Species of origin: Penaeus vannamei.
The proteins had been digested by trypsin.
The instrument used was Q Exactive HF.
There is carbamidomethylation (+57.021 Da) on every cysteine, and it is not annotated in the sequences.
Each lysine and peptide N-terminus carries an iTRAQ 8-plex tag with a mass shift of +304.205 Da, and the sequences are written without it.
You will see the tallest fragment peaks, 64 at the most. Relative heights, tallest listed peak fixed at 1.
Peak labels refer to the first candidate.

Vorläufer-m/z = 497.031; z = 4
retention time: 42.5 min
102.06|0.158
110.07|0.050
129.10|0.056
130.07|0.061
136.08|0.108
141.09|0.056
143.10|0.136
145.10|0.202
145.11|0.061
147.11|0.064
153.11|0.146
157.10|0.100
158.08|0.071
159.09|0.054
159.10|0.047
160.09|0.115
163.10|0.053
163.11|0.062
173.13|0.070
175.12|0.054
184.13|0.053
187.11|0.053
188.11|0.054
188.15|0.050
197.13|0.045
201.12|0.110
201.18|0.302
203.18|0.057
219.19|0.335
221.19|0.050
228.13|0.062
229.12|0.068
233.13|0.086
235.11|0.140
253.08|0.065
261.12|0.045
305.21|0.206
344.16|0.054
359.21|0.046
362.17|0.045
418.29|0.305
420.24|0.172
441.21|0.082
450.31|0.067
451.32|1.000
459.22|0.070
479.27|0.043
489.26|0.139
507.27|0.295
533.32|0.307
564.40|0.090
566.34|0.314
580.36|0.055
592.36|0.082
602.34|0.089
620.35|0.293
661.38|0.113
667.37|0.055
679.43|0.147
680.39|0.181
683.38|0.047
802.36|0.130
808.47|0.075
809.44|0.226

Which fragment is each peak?
451.32 y1, 564.40 y2, 679.43 y3, 808.47 y4, 683.38 y9(2+), 420.24 b1, 507.27 b2, 620.35 b3, 489.26 b2-H2O, 602.34 b3-H2O, 479.27 a2, 592.36 a3, 344.16 internal PYT-H2O, 362.17 internal PYT, 459.22 internal PPYT, 102.06 imm. E, 136.08 imm. Y, 305.21 intact tag

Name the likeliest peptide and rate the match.
DSLPPYTVEDLK
Probability: 99%

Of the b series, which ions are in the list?
b1, b2 and b3.